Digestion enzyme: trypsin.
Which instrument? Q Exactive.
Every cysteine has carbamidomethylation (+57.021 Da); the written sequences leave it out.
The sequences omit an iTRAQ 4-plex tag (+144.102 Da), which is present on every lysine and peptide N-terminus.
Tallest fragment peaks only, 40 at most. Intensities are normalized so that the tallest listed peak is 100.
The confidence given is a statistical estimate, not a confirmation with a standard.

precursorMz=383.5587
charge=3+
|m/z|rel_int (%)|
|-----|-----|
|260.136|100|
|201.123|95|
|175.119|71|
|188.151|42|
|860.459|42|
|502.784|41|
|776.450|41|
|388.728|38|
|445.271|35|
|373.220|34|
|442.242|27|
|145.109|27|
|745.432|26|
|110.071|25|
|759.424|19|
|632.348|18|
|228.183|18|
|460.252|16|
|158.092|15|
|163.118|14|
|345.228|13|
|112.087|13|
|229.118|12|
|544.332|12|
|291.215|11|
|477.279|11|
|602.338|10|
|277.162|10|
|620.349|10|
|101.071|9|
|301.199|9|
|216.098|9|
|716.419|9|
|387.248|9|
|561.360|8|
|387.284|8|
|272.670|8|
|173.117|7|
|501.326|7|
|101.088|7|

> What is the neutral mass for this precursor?
1147.654 Da = 3 × (m/z − 1.00728).

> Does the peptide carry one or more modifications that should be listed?
No, none.

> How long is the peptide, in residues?
7 residues in total.

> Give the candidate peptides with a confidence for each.
DISQNKR (99%)

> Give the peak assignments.
b1 260.136
int. IS 201.123
y1 175.119
y5 776.450
y5^2+ 388.728
y6^2+ 445.271
b2 373.220
b3-H2O 442.242
cleaved tag 145.109
y5-NH3 759.424
b3 460.252
y1-NH3 158.092
a2 345.228
Imm-R-NH3 112.087
y3-NH3 544.332
int. SQNK 602.338
Imm-Q 101.071
int. SQ 216.098
int. NK 387.248
y3 561.360
y3-NH3^2+ 272.670

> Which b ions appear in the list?
b1, b2 and b3.

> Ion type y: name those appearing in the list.
y1, y3, y5 and y6.

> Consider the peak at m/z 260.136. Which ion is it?
That peak, m/z 260.136, is b1: the first residue (D), charge 1+.

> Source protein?
Heat shock 70 kDa protein 1-like (Hspa1l, P16627), residues 254 to 260; number of other genes with the same peptide: 7.